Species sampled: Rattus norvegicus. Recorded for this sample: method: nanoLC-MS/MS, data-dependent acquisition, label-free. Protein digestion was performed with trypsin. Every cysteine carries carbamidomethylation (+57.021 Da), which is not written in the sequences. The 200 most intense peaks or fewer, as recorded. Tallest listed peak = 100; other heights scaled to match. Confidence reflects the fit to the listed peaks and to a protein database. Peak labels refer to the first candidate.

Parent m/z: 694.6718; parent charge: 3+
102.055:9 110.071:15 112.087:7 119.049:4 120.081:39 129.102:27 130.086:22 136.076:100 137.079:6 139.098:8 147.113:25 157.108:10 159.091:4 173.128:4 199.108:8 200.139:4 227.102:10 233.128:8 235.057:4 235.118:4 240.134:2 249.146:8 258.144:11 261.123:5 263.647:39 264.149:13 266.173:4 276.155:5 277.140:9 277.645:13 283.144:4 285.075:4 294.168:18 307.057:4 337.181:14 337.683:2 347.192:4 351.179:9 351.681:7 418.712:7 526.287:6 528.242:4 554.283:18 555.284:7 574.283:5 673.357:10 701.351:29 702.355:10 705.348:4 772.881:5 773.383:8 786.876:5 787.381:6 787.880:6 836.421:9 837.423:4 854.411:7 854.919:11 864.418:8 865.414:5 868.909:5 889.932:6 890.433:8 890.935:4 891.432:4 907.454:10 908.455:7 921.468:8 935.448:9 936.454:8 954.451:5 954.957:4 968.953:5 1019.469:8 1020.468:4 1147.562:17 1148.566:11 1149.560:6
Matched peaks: 102.06 [immonium E]; 110.07 [immonium H]; 112.09 [immonium R-NH3]; 120.08 [immonium F]; 129.10 [y1-H2O]; 130.09 [y1-NH3]; 136.08 [immonium Y]; 137.08 [immonium Y M+1]; 147.11 [y1]; 233.13 [internal PY-CO]; 235.12 [internal HP]; 258.14 [y2-H2O]; 261.12 [internal PY]; 266.17 [a2]; 276.16 [y2]; 277.14 [b2-NH3]; 277.65 [b4 2+]; 294.17 [b2]; 347.19 [y3]; 351.18 [b5 2+]; 351.68 [b5 2+ M+1]; 526.29 [a4]; 554.28 [b4]; 555.28 [b4 M+1]; 574.28 [y9 2+]; 673.36 [a5]; 701.35 [b5]; 702.36 [b5 M+1]; 705.35 [b11 2+]; 786.88 [b12 2+]; 787.38 [b12 2+ M+1]; 787.88 [b12 2+ M+2]; 836.42 [a6]; 837.42 [a6 M+1]; 864.42 [b6]; 865.41 [b6 M+1]; 907.45 [a7]; 908.46 [a7 M+1]; 935.45 [b7]; 936.45 [b7 M+1]; 954.45 [y15-H2O 2+]; 954.96 [y15-H2O 2+ M+1]; 1147.56 [y9]; 1148.57 [y9 M+1]; 1149.56 [y9 M+2]
Ranking:
- RHPYFYAPELLYYAEK + a sodium ion in place of a proton (+21.982 Da) (site open) (confidence 90%)
Protein: Albumin (Alb, P02770); Residues: 169-184